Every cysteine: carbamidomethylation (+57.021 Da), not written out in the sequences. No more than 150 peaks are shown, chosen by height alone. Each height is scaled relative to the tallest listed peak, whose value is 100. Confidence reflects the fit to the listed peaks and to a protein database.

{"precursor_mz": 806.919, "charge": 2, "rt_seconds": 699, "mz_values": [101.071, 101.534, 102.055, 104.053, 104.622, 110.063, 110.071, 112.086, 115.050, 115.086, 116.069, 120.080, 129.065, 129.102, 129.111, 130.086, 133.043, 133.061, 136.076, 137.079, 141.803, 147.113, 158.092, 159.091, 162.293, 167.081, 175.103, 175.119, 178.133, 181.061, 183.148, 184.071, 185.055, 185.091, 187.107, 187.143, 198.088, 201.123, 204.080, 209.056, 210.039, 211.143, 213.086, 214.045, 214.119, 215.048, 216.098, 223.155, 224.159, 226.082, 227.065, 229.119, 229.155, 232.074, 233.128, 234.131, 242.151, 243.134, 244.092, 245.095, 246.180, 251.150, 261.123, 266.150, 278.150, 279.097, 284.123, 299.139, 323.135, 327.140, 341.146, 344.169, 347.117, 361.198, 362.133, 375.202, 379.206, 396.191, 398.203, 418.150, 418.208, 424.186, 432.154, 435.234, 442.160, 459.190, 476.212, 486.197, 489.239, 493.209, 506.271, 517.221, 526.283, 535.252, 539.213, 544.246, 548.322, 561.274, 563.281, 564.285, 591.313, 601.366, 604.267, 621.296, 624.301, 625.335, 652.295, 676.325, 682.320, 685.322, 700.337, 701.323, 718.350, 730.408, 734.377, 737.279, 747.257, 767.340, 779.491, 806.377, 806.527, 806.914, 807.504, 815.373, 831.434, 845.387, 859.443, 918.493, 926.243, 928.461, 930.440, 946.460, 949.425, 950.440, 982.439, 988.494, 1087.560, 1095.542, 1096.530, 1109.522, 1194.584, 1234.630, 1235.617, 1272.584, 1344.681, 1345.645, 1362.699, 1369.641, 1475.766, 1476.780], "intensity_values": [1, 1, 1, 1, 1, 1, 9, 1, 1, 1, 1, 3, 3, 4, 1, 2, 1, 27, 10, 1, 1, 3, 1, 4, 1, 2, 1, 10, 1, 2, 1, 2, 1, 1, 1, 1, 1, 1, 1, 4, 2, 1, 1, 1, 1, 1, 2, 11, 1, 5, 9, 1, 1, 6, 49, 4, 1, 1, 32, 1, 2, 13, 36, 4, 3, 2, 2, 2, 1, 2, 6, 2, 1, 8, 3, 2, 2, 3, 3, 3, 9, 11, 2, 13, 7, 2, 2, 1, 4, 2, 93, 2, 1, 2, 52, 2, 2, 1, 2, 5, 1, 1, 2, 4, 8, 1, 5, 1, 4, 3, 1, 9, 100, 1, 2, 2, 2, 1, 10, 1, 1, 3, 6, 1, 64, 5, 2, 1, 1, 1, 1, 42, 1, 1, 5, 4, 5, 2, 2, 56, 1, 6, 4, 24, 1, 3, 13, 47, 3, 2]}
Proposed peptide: HLQFVEEEAELLR [very likely, 90%]
Mods: none; Calculated monoisotopic mass: 1611.8257 Da; Bond coverage: 9 of 12; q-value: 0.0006; Observed mass: 1611.823 Da
Peak assignments:
101.071 → Imm-Q
102.055 → Imm-E
110.071 → Imm-H
112.086 → Imm-R-NH3
120.080 → Imm-F
158.092 → y(1)-NH3
175.119 → y(1)
223.155 → a(2)
224.159 → a(2) iso1
251.150 → b(2)
361.198 → b(3)-H2O
379.206 → b(3)
526.283 → b(4)
601.366 → y(5)
625.335 → b(5)
730.408 → y(6)
806.914 → parent^2+
859.443 → y(7)
988.494 → y(8)
1087.560 → y(9)
1234.630 → y(10)
1344.681 → y(11)-H2O
1345.645 → y(11)-NH3
1362.699 → y(11)
1475.766 → y(12)
1476.780 → y(12) iso1
Another precursor seems to contribute: DQPYYDIPDAPYR, charge 2, m/z 806.87; its peaks: b(2) 244.092, b(3) 341.146, y(3) 435.234, y(4) 506.271, y(5) 621.296, y(6) 718.350, y(7) 831.434, y(8) 946.460, y(9) 1109.522, y(10) 1272.584, y(11) 1369.641

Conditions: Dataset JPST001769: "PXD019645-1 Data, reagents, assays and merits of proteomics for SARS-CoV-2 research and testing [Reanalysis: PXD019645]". Proteins were digested with trypsin. The instrument was Orbitrap Fusion Lumos.